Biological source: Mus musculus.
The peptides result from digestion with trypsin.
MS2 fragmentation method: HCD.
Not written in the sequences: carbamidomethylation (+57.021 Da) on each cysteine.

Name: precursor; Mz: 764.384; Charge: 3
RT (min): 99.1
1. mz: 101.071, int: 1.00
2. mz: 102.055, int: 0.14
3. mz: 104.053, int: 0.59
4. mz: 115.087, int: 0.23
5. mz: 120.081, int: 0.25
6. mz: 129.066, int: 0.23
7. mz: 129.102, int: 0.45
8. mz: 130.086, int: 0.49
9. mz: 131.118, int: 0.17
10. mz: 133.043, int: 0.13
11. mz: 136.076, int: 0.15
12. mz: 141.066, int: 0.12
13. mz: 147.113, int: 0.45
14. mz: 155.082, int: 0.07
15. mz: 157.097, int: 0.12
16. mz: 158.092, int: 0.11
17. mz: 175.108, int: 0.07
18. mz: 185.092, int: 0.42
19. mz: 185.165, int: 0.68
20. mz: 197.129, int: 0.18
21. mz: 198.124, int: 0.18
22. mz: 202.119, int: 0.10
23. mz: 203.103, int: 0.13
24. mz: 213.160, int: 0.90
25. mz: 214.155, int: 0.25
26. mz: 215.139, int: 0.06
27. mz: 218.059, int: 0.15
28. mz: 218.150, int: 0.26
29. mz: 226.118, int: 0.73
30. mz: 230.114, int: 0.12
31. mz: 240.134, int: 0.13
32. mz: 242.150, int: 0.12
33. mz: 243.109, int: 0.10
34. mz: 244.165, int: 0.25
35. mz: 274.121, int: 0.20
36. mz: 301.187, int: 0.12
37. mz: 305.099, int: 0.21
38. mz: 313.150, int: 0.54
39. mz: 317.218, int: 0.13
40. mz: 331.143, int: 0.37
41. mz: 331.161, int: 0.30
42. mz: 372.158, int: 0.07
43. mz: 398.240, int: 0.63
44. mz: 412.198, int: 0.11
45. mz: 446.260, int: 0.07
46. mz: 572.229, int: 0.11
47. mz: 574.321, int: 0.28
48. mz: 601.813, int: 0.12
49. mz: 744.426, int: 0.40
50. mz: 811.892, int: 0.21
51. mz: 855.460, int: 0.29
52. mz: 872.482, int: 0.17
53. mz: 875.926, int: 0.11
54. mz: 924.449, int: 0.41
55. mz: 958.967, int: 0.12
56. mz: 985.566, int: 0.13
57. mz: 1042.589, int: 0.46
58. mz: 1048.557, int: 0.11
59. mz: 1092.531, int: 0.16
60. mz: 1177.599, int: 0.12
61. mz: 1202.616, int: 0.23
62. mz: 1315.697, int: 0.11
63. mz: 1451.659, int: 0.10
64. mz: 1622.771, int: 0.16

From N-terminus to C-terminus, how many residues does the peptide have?
19 amino acid residues.

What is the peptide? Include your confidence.
* TTQIPQWCVEYMRSLPGPK (near certain, 99%)

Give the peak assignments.
147.113 (y1), 244.165 (y2), 301.187 (y3), 398.240 (y4), 1048.557 (y9), 1177.599 (y10), 1622.771 (y13), 811.892 (y13^2), 875.926 (y14^2), 924.449 (y15^2), 203.103 (b2), 331.161 (b3), 129.102 (y1-H2O), 130.086 (y1-NH3), 185.092 (b2-H2O), 313.150 (b3-H2O), 175.108 (a2), 412.198 (PQW internal), 572.229 (PQWC internal), 101.071 (Q immonium), 102.055 (E immonium), 104.053 (M immonium), 133.043 (C(cam) immonium), 136.076 (Y immonium)
Likely also present: VLLCGLQGLGAEVAK (2+, m/z 764.43): 213.160 (b2), 218.150 (y2), 317.218 (y3), 446.260 (y4), 574.321 (y6), 744.426 (y8), 872.482 (y9), 985.566 (y10), 1042.589 (y11), 1202.616 (y12), 1315.697 (y13)